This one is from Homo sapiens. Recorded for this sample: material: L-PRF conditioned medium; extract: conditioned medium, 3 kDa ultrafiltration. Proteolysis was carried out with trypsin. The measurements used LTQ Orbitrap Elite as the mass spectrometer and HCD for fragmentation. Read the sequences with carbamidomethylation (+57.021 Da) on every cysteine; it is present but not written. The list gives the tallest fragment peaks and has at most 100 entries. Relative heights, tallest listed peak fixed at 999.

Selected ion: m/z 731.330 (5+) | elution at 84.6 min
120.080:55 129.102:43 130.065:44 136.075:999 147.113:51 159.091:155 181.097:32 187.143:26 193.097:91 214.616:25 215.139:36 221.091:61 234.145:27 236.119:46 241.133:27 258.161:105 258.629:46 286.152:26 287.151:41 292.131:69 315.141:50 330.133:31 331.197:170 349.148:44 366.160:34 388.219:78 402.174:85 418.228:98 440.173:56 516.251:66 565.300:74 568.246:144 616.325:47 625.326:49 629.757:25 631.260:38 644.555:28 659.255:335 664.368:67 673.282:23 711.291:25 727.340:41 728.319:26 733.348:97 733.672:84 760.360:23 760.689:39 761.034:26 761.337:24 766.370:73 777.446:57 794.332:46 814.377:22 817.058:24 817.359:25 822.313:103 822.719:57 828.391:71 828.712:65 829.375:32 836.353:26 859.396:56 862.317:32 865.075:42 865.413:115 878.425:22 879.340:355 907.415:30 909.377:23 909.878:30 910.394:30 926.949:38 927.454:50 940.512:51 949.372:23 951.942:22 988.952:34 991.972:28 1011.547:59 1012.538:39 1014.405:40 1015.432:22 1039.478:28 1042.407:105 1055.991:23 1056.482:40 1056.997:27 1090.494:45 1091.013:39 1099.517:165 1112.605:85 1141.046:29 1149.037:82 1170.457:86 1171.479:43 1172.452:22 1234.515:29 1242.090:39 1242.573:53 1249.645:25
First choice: [Carbamyl]-DRSPCYGYQWVSEEHEEAHHTAYLVFSPSK, probability 90%
Modified residues: carbamylation on the N-terminus
Backbone bonds with an ion: 23 of 29
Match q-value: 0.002
Source protein: Alpha-2-macroglobulin (A2M, P01023)
Measured neutral mass: 3651.614 Da
Order not shown by the fragments: D1-R2, P4-C5, H15-H19
Peaks accounted for: y1 at 147.113, y2 at 234.145, y3 at 331.197, y4 at 418.228, y5 at 565.300, y6 at 664.368, y7 at 777.446, y8 at 940.512, y9 at 1011.547, y10 at 1112.605, y11 at 1249.645, y11 2+ at 625.326, y16 2+ at 926.949, y18 2+ at 1055.991, y19 2+ at 1099.517, y19 3+ at 733.348, y20 2+ at 1149.037, y20 3+ at 766.370, y21 2+ at 1242.090, y21 3+ at 828.391, b2 at 315.141, b3 at 402.174, b5 at 659.255, b5 2+ at 330.133, b6 at 822.313, b7 at 879.340, b7 2+ at 440.173, b8 at 1042.407, b9 at 1170.457, b11 2+ at 728.319, b13 2+ at 836.353, y1-H2O at 129.102, y11-H2O 2+ at 616.325, y19-H2O 2+ at 1090.494, y19-NH3 2+ at 1091.013, b7-NH3 at 862.317, a2 at 287.151, a5 at 631.260, a8 at 1014.405, int YG-CO at 193.097, int YG at 221.091, int YQ at 292.131, int GYQ at 349.148, imm(F) at 120.080, imm(Y) at 136.075, imm(W) at 159.091, y16 2+ M+1 at 927.454